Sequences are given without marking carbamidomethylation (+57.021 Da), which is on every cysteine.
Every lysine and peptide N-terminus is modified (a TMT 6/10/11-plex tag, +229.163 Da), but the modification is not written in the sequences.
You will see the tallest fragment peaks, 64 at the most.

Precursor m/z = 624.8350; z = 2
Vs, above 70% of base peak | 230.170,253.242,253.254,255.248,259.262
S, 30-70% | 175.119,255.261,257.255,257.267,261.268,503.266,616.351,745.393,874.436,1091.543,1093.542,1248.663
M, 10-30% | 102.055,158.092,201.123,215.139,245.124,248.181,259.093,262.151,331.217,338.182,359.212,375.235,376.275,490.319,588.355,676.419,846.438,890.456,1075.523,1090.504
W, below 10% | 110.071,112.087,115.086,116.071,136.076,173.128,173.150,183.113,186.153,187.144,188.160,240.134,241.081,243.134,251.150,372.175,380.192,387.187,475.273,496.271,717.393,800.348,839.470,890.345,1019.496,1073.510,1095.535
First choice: EGSIEEISR (near certain, 99%)
Modifications: only the fixed ones | Molecular formula: C49[13C]4H90N13[15N]O20 | Mass error: -0.5 ppm | Share of listed intensity explained: 36% | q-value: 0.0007 | Order not fixed by the main ion series: G2-S3
Peak assignments: 102.055 immonium E | 112.087 immonium R-NH3 | 158.092 y1-NH3 | 175.119 y1 | 230.170 whole tag | 245.124 y2-NH3 | 262.151 y2 | 331.217 a1 | 359.212 b1 | 372.175 int. IEE | 375.235 y3 | 387.187 int. GSIE | 475.273 a3 | 503.266 b3 | 588.355 a4 | 616.351 b4 | 717.393 a5 | 745.393 b5 | 846.438 a6 | 874.436 b6 | 890.456 y8 | 1248.663 parent

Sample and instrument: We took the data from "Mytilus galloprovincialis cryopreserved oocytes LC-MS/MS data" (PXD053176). The sample was prepared from Mytilus galloprovincialis. The sample: material: oocytes; multiplexed conditions: seawater control, DMSO 1.5 M, ethylene glycol 1.5 M, each cryoprotectant with flash freezing or monitored slow freezing; fraction: 1. The enzyme used for digestion was trypsin. MS/MS acquired on LTQ Orbitrap Elite.